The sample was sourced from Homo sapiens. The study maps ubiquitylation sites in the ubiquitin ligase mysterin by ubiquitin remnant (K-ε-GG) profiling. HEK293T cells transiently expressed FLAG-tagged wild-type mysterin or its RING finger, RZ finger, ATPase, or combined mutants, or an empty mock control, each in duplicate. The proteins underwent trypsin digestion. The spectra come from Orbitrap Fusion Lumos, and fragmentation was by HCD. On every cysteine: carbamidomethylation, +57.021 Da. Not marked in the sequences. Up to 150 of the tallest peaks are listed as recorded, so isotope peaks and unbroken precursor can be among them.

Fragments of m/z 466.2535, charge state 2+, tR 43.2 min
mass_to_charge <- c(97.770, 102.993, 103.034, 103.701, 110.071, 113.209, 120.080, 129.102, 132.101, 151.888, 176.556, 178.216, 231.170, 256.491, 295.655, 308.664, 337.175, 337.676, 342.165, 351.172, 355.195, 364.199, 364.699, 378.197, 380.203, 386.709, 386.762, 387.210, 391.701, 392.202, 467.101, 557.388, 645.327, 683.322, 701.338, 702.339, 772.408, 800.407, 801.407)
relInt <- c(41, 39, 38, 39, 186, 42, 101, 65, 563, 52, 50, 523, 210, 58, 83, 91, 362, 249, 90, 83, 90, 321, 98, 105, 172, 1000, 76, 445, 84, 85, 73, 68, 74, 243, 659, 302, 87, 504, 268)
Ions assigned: 132.101 [y1 +I]; 231.170 [y2 +V]; 380.203 [b2 +HK(+114.04)]; 701.338 [b5 +SSF]; 351.172 [b5^2+]; 800.407 [b6 +V]; 683.322 [b5-H2O]; 342.165 [b5-H2O^2+]; 391.701 [b6-H2O^2+]; 772.408 [a6]; 110.071 [imm. H]; 120.080 [imm. F]; 392.202 [b6-H2O^2+ isotope]; 702.339 [b5 isotope]; 801.407 [b6 isotope]
Peptide candidates:
#1 HK(+114.04)SSFVI (confidence 95%)
Modified residues: a diglycine remnant of ubiquitin on K2; Elemental formula: C42H66N12O12; Monoisotopic mass: 930.4923 Da; Matched intensity: 47%; Cleavages seen: 3 of 6; From protein: Junctional adhesion molecule C (JAM3, Q9BX67); Taxon: Homo sapiens; Precursor neutral mass: 930.492 Da; Stretches of unproven order: H1-K2, S3-F5